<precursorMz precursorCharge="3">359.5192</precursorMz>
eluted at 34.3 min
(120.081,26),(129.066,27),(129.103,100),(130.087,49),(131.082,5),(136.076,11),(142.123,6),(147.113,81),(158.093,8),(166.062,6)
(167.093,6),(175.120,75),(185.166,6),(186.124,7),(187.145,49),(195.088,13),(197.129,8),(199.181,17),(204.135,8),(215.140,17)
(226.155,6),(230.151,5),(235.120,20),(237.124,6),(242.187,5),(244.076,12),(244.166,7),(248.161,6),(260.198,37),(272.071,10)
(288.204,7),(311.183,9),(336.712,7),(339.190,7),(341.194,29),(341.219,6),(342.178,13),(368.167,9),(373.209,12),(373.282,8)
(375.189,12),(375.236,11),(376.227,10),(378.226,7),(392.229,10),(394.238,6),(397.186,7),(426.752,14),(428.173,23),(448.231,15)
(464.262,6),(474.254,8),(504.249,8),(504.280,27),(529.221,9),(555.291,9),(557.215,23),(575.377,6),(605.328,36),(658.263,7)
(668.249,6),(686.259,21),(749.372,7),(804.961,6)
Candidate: EC[Carbamidomethyl]REEILK - confident
PTMs: carbamidomethylation on C2
Chemical formula: C44H77N13O16S
Calculated monoisotopic mass: 1075.5332 Da
Error: +2.4 ppm
Backbone bonds with an ion: 5 of 7
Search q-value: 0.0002
Observed mass: 1075.536 Da
Order not shown by the fragments: R3-E5
Peak labels: [(129.10, "y1-H2O"), (130.09, "y1-NH3"), (147.11, "y1"), (187.15, "y3^2"), (242.19, "y2-H2O"), (260.20, "y2"), (272.07, "b2-H2O"), (373.28, "y3"), (394.24, "y6^2"), (428.17, "b3-H2O"), (474.25, "y7^2"), (557.22, "b4-H2O"), (686.26, "b5-H2O")]

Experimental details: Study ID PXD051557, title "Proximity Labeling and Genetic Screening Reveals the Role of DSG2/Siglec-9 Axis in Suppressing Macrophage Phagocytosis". The sample was sourced from Homo sapiens. Conditions of this sample: strain: A375 melanoma cell line; material: cells; extract: streptavidin enrichment of biotinylated proteins. The peptides result from digestion with trypsin. Acquisition details: instrument Q Exactive, fragmentation HCD.